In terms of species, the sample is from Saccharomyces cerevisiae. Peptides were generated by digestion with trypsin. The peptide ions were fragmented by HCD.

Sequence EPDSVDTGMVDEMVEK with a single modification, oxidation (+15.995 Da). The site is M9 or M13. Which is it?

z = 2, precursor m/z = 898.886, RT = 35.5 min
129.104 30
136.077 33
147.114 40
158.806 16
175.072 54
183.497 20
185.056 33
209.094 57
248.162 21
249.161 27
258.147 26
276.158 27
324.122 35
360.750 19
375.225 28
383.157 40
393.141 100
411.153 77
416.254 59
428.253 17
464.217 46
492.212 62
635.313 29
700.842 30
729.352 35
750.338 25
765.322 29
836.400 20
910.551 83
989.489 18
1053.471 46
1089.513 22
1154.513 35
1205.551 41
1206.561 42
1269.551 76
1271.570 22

The modification is placed on M9, which gives EPDSVDTGM(ox)VDEMVEK. Supporting ion data: y5+ at 635.313 and y6+ at 750.338. Fit: M9, not M13.

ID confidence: 99%
Peak identities:
147.114	y1+
276.158	y2+
375.225	y3+
635.313	y5+
750.338	y6+
1053.471	y9+
1154.513	y10+
1269.551	y11+
129.104	y1-H2O+
258.147	y2-H2O+
1205.551	y11-CH4SO+
209.094	b2-H2O+
324.122	b3-H2O+
411.153	b4-H2O+
1206.561	y11-CH4SO+ M+1